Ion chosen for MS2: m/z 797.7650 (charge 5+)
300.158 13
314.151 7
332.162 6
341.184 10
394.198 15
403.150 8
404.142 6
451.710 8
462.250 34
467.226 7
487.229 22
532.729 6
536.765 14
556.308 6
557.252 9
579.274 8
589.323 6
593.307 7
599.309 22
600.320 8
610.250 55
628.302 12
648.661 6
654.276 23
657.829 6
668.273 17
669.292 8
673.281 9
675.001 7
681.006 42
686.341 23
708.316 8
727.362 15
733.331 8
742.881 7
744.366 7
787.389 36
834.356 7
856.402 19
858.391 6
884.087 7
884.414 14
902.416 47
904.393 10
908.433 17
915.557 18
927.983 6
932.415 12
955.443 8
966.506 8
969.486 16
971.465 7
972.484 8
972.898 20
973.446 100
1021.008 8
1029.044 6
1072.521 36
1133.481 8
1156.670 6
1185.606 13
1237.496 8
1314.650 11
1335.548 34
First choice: SDTKFESHC(cam)GWPSFYDPKDTDAVELVADTSHGMVR
Match probability: 0.99
Mods: carbamidomethylation on C9 | Molecular formula: C173H254N46O59S2 | Calculated mass: 3983.7731 Da | Precursor error: +3.9 ppm | Bond coverage: 17 of 34 | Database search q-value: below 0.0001 | Precursor neutral mass: 3983.789 Da | Order not fixed by the main ion series: S1-F5, S7-H8, C9-W11, P12-D16, D19-D21, A22-V23, G32-R35
Labelled peaks:
300.158 13 y5(2+)
314.151 7 PSF-H2O internal
332.162 6 PSF internal
341.184 10 DPK internal
394.198 15 y7(2+)
403.150 8 DTDA internal
404.142 6 C(cam)GW internal
451.710 8 y8(2+)
462.250 34 y4
467.226 7 unassigned
487.229 22 y9(2+)
532.729 6 unassigned
536.765 14 y10(2+)
556.308 6 unassigned
557.252 9 unassigned
579.274 8 b5
589.323 6 unassigned
593.307 7 y11(2+)
599.309 22 y5
600.320 8 unassigned
610.250 55 PSFYD internal
628.302 12 unassigned
648.661 6 y18(3+)
654.276 23 unassigned
657.829 6 y12(2+)
668.273 17 b11(2+)
669.292 8 unassigned
673.281 9 unassigned
675.001 7 unassigned
681.006 42 y19(3+)
686.341 23 y6
708.316 8 b6
727.362 15 unassigned
733.331 8 unassigned
742.881 7 y14(2+)
744.366 7 unassigned
787.389 36 y7
834.356 7 b21(3+)
856.402 19 unassigned
858.391 6 unassigned
884.087 7 y24(3+)
884.414 14 y8-H2O
902.416 47 y8
904.393 10 unassigned
908.433 17 y17(2+)
915.557 18 unassigned
927.983 6 unassigned
932.415 12 b8
955.443 8 y9-H2O
966.506 8 unassigned
969.486 16 unassigned
971.465 7 unassigned
972.484 8 y18(2+)
972.898 20 b16(2+)
973.446 100 y9
1021.008 8 y19(2+)
1029.044 6 unassigned
1072.521 36 y10
1133.481 8 unassigned
1156.670 6 unassigned
1185.606 13 y11
1237.496 8 unassigned
1314.650 11 y12
1335.548 34 b11

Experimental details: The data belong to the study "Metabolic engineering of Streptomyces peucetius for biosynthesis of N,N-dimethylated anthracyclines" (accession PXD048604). The specimen is from Streptomyces peucetius subsp. caesius. For digestion, trypsin was used. How were the spectra acquired? On Q Exactive HF, using HCD.